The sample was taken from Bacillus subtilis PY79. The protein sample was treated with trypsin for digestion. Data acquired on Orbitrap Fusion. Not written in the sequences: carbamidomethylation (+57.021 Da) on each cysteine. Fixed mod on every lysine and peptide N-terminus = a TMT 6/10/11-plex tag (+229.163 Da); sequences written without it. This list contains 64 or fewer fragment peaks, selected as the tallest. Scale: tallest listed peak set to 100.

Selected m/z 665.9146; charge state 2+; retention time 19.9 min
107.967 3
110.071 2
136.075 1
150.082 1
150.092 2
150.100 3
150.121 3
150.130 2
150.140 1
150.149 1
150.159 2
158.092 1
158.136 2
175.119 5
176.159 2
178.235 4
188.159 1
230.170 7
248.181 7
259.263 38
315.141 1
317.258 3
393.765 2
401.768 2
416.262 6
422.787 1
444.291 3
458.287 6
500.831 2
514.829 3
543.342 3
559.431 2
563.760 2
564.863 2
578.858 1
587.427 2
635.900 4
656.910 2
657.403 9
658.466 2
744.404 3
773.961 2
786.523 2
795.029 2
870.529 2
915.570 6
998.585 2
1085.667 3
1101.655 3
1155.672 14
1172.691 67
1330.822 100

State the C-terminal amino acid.
R, arginine.

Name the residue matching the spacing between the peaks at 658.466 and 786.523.
The residue mass of glutamine (Q) is 128.059, which matches the gap of 128.057.

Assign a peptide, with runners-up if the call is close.
KAQEIGAR, 99%

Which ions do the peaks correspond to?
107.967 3 ?
110.071 2 ?
136.075 1 ?
150.082 1 ?
150.092 2 ?
150.100 3 ?
150.121 3 ?
150.130 2 ?
150.140 1 ?
150.149 1 ?
150.159 2 ?
158.092 1 y1-17
158.136 2 ?
175.119 5 y1
176.159 2 ?
178.235 4 ?
188.159 1 ?
230.170 7 whole tag
248.181 7 ?
259.263 38 ?
315.141 1 ?
317.258 3 ?
393.765 2 ?
401.768 2 ?
416.262 6 y4
422.787 1 ?
444.291 3 ?
458.287 6 b4^2
500.831 2 ?
514.829 3 b5^2
543.342 3 b6^2
559.431 2 a1
563.760 2 ?
564.863 2 ?
578.858 1 b7^2
587.427 2 b1
635.900 4 ?
656.910 2 precursor-18^2
657.403 9 precursor-17^2
658.466 2 b2
744.404 3 y7
773.961 2 ?
786.523 2 b3
795.029 2 ?
870.529 2 ?
915.570 6 b4
998.585 2 ?
1085.667 3 b6
1101.655 3 ?
1155.672 14 ?
1172.691 67 ?
1330.822 100 precursor

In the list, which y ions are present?
y1, y4 and y7.